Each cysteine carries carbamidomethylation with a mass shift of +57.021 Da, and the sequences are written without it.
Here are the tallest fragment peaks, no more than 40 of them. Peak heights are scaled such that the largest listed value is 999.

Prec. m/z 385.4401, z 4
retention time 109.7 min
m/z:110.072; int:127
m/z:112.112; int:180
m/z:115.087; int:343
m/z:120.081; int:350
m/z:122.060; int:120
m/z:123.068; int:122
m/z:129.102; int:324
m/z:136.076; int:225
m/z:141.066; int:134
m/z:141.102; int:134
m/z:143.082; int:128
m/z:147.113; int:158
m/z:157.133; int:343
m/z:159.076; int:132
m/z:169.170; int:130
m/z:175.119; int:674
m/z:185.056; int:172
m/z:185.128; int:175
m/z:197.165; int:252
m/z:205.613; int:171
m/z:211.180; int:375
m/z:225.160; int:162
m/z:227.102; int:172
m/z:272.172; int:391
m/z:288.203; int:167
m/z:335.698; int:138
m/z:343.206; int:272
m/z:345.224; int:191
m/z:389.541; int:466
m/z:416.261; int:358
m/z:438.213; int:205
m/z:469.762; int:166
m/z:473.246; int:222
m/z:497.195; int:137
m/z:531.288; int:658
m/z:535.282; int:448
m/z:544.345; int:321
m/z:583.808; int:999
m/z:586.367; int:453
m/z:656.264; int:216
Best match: AADDPMDRLEIHR [85%]
Modifications: none; Calculated monoisotopic mass: 1537.7307 Da; Mass error: +0.4 ppm; Cleavages seen: 5 of 12; Termini: one end was not made by the enzyme; Stretches of unproven order: D7-H12
Interpreted peaks:
583.81	y9²⁺
175.12	y1
389.54	y9³⁺
535.28	y8²⁺
115.09	a2
469.76	y7²⁺
143.08	b2
110.07	Imm-H

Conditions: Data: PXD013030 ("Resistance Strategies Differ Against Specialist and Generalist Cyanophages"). Protease used: trypsin. For these measurements the instrument was Q Exactive and fragmentation was done by HCD.